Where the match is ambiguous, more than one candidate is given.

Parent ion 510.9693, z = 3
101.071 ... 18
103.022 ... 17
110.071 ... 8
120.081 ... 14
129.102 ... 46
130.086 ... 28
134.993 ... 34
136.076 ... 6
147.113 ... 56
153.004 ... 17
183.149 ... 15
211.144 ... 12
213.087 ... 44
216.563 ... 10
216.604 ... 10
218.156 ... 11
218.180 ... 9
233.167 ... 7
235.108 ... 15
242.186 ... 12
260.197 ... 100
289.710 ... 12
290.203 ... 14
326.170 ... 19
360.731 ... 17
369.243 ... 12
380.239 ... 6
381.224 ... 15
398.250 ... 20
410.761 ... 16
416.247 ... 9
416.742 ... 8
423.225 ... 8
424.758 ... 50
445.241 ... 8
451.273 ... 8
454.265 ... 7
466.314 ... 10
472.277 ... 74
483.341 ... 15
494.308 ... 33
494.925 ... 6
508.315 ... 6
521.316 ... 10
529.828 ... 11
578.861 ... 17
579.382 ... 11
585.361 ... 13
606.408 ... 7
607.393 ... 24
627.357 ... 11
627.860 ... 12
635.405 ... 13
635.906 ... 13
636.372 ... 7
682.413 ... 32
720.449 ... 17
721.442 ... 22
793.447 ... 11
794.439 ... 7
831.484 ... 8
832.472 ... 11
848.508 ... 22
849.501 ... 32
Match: (-17.03)-QLRLINQPLPDLK 99%
Modified residues: cyclisation to pyroglutamate on the N-terminus | Precursor error: -4.5 ppm | Matched intensity: 60% | Protein match: Microtubule-associated protein 2 (Map2, P20357) | Organism: Mus musculus | Observed mass: 1529.886 Da | Stretches of unproven order: Q1-R3, P10-D11
Fragment ions: immonium Q at 101.07 | y1-H2O at 129.10 | y1-NH3 at 130.09 | y1 at 147.11 | int(PL-CO) at 183.15 | int(PL) at 211.14 | int(PD) at 213.09 | y2-H2O at 242.19 | y2 at 260.20 | int(LPD) at 326.17 | b3 at 381.22 | b7-H2O++ at 416.25 | b7-NH3++ at 416.74 | int(PLPD) at 423.23 | y4-H2O at 454.27 | a4 at 466.31 | y4 at 472.28 | b4 at 494.31 | b9-H2O++ at 521.32 | y5 at 585.36 | b5 at 607.39 | b11-H2O++ at 627.36 | b11-H2O++ 13C at 627.86 | y6 at 682.41 | b6 at 721.44 | y7-NH3 at 793.45 | b7-H2O at 831.48 | b7-NH3 at 832.47 | b7 at 849.50

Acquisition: Sampled organism(s): Mus musculus. Sample conditions: strain: C57BL/10J; extract: SDS lysate, MED FASP LysC and trypsin digest. The proteins underwent trypsin digestion. Instrument used: Q Exactive HF. Fragmentation used: HCD.